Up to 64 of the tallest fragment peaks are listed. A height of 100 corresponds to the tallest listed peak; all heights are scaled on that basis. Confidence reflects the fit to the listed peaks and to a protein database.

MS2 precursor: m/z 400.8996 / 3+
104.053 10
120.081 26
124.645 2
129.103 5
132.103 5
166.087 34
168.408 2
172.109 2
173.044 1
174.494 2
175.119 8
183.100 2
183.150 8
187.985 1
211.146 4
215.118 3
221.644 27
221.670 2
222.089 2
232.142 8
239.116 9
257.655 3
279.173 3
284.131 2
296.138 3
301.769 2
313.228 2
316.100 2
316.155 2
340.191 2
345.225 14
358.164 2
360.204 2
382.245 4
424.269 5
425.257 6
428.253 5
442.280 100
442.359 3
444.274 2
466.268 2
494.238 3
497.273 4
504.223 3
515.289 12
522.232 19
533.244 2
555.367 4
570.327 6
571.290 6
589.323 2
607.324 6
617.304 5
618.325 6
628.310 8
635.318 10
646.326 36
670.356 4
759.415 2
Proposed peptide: KAIDSMIPIGR - confident
Elemental formula: C52H93N15O15S | Theoretical neutral mass: 1199.6696 Da | Mass error: +6.1 ppm | Bonds covered: 8 of 10 | Observed mass: 1199.677 Da | Order not shown by the fragments: K1-I3
Fragment assignments: 442.280 y4+; 646.326 b6+; 221.644 y4++; 345.225 y3+; 515.289 b5+; 104.053 Imm-M; 175.119 y1+; 183.150 internal IP-CO; 628.310 b6-H2O+; 232.142 y2+; 425.257 y4-NH3+; 424.269 y4-H2O+; 428.253 b4+; 497.273 b5-H2O+; 211.146 internal IP; 555.367 y5+; 215.118 y2-NH3+; 313.228 b3+; 759.415 b7+; 316.155 internal IDS

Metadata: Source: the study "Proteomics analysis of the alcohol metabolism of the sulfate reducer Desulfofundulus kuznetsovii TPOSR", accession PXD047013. Material from Desulfofundulus sp. TPOSR was analysed. The sample: strain: TPOSR (DSM 110707); genome: GCF_011393055.1; material: cells; treatment: methanol (20 mM) as electron donor; time: mid-exponential phase. The peptides result from digestion with trypsin. Instrument: Orbitrap Exploris 480 (fragmentation by HCD).